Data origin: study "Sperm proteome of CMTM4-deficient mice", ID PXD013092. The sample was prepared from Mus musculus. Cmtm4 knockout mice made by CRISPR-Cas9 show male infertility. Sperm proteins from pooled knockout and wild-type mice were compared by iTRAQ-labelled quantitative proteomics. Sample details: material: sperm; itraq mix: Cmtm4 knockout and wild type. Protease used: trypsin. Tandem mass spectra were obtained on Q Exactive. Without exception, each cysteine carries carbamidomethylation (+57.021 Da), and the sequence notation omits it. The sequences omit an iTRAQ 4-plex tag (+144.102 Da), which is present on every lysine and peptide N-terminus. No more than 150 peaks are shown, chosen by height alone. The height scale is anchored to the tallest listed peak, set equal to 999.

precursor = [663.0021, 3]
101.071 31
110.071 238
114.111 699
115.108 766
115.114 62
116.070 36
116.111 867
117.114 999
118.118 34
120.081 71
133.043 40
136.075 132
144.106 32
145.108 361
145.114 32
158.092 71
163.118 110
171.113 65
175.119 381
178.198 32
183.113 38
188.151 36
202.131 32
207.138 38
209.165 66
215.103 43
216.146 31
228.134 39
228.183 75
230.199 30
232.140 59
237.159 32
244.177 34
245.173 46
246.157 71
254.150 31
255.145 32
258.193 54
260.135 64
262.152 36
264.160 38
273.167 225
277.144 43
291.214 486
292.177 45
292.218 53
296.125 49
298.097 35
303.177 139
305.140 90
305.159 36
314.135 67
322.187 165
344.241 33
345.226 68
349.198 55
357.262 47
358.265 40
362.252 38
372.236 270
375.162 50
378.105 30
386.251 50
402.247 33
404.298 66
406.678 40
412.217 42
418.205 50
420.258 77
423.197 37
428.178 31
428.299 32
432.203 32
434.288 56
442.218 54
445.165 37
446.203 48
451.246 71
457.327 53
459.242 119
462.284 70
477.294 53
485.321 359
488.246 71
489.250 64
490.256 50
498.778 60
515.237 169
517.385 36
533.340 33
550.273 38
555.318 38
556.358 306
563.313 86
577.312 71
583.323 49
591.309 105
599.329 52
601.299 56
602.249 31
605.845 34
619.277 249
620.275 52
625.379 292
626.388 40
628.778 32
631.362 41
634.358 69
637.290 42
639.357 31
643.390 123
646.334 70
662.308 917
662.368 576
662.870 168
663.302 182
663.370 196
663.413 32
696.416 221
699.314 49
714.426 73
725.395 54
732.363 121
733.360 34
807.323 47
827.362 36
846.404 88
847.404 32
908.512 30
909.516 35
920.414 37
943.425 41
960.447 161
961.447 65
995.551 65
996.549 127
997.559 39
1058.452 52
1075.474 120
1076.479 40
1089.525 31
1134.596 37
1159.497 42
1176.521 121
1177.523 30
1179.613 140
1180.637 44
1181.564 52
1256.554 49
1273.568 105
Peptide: QVLASAPTDNNLCHFR
Estimated confidence: 99%
Elemental formula: C82[13C]3H135N26[15N]O26S; Precursor mass error: -0.9 ppm; Matched intensity: 55%; Bonds covered: 15 of 15; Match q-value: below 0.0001; Residues the ladder does not order: none
Labelled peaks: 101.071 Q immonium, 110.071 H immonium, 114.111 tag reporter, 115.108 tag reporter, 115.114 tag reporter, 116.111 tag reporter, 117.114 tag reporter, 118.118 tag reporter M+1, 120.081 F immonium, 133.043 C(cam) immonium, 145.108 tag ion, 158.092 y1-NH3, 175.119 y1, 228.134 int. NL, 245.173 a1, 273.167 b1, 296.125 int. PTD-H2O, 298.097 int. CH, 305.159 y2-NH3, 314.135 int. PTD, 322.187 y2, 344.241 a2, 372.236 b2, 428.178 int. PTDN, 442.218 y3-NH3, 445.165 int. CHF, 457.327 a3, 459.242 y3, 485.321 b3, 556.358 b4, 602.249 y4-NH3, 619.277 y4, 620.275 y4 M+1, 625.379 b5-H2O, 626.388 b5-H2O M+1, 628.778 y10-NH3^2, 637.290 y10^2, 643.390 b5, 696.416 b6-H2O, 714.426 b6, 732.363 y5, 733.360 y5 M+1, 846.404 y6, 847.404 y6 M+1, 943.425 y7-NH3, 960.447 y7, 961.447 y7 M+1, 1058.452 y8-NH3, 1075.474 y8, 1076.479 y8 M+1, 1159.497 y9-NH3, 1176.521 y9, 1177.523 y9 M+1, 1256.554 y10-NH3, 1273.568 y10